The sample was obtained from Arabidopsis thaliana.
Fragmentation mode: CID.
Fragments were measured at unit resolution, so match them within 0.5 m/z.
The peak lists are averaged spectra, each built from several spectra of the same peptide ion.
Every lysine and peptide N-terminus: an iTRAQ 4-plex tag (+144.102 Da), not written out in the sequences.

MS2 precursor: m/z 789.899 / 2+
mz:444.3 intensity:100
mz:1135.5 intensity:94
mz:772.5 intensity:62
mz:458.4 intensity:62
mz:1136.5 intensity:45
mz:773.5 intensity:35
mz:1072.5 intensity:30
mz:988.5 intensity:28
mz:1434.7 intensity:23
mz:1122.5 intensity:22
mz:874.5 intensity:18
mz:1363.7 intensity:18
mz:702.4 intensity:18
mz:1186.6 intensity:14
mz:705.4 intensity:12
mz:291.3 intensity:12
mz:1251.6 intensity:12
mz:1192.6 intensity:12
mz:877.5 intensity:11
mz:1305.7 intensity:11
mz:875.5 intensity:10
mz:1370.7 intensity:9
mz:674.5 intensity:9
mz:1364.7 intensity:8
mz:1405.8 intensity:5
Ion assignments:
444.3: b3
458.4: y4
702.4: y6
705.4: b5
773.5: y7
874.5: y8
875.5: y8 isotope
877.5: b7
988.5: y9
1135.5: y10
1136.5: y10 isotope
1192.6: b10
1305.7: b11
1363.7: y12
1364.7: y12 isotope
Putative peptide: ALDM[+15.9949]NTAEDAIVR
Assignment confidence: almost certain
Mods: oxidation on M4 | Chemical formula: C62[13C]3H111N18[15N]O24S | From protein: Thiamine thiazole synthase, chloroplastic (THI1, Q38814) | Species: Arabidopsis thaliana | Order not fixed by the main ion series: L2-D3, E8-D9, V12-R13